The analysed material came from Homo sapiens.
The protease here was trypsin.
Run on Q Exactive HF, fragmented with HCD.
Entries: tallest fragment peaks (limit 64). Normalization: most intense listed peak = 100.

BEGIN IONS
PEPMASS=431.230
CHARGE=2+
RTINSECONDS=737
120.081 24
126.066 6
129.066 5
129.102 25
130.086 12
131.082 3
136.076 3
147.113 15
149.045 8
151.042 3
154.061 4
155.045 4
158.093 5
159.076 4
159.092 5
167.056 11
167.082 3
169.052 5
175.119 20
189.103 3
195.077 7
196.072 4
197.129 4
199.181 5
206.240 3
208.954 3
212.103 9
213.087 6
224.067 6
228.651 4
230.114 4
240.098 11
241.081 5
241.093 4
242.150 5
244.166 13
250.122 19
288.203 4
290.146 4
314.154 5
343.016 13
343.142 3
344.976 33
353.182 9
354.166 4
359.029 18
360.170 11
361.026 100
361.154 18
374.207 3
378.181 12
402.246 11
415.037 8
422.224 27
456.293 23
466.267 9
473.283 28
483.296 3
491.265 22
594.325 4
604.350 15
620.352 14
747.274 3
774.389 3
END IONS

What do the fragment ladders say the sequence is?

Precursor m/z 431.230 at 2+ works out to 860.445 Da neutral mass.

y-ion ladder, read starting at the C-terminus, from H2O plus a proton (19.018):
y1 147.113: +128.095 = K
y2 250.122: +103.009 = C
y3 378.181: +128.059 = Q
y4 491.265: +113.084 = L/I
y5 604.350: +113.085 = L/I
MH+ minus the last y ion: 257.10 = a gap, perhaps A + W, or C(+57.02) + P, or E + Q

Putting the steps together: {257.10}LLQCK. This is not a full sequence. L = Leu or Ile.

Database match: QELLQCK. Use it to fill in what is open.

257.10 = QE (calculated 257.101)
Its calculated mass is 860.443 Da, and the precursor gives 860.445.

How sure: very high
Peaks accounted for:
ion	m/z
y1-18	129.102
y1-17	130.086
y1	147.113
a2	230.114
b2-18	240.098
b2-17	241.081
y2	250.122
b3-18	353.182
b3-17	354.166
y3-18	360.170
y3-17	361.154
y3	378.181
parent-18(2+)	422.224
b4-18	466.267
y4	491.265
b5-18	594.325
y5	604.350